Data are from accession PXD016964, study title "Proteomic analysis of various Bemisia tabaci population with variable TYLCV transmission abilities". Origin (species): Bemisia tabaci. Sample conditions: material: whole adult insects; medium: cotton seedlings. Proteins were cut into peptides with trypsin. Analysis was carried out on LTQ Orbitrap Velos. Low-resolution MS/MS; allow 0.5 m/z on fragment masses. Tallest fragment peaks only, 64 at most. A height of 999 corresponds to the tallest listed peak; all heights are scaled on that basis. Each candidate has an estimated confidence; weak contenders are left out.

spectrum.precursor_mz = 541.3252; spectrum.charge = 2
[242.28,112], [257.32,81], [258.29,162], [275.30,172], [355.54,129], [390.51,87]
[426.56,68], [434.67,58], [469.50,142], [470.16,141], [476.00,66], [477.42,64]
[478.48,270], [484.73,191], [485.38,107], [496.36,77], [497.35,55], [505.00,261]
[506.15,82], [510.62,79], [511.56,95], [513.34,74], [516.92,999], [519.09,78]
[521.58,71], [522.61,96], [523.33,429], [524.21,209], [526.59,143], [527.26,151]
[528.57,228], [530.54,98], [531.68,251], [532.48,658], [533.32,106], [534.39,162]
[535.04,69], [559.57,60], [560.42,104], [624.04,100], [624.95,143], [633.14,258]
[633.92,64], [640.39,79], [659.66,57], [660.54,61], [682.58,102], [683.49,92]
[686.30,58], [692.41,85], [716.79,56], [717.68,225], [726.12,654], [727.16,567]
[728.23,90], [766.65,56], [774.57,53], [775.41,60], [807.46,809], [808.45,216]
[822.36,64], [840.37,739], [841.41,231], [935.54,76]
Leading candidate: IKLSIHDQK (probable, 90%)
Modifications: none | Calculated monoisotopic mass: 1080.6291 Da | Precursor error: +6.2 ppm | Explained intensity: 31% | Protein's organism: Bemisia tabaci | Order taken from the database: L3-S4
Annotated peaks: b2 242.28, y2 275.30, y8 2+ 484.73, y4 527.26, precursor-H2O 2+ 532.48, y5 640.39, b6 692.41, b7 807.46, b7 iso1 808.45, y7-H2O 822.36, y7 840.37, y7 iso1 841.41, b8 935.54